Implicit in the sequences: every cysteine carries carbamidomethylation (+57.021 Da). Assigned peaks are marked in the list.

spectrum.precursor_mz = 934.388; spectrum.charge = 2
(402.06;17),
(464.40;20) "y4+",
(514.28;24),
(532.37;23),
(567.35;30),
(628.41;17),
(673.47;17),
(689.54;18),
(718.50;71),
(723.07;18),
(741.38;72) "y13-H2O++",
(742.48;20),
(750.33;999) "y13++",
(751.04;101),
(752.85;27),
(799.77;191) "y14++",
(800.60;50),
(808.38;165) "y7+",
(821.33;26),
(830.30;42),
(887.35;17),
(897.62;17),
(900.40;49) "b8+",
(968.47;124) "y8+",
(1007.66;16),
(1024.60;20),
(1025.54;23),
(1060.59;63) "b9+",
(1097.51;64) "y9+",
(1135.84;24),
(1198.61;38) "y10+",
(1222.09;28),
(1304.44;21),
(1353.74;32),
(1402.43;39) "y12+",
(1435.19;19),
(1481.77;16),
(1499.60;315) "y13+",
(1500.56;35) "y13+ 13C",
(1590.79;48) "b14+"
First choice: [+42.0106]-LNVPGM[+15.9949]TECPSCGEMK (80%)
Neutral mass: 1866.761 Da

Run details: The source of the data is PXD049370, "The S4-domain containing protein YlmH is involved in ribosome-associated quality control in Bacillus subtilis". Sample source (organism): Bacillus subtilis subsp. subtilis str. 168. Cleavage enzyme: trypsin. The instrument used was Q Exactive Plus. The fragment scans are low resolution (about ±0.5 m/z).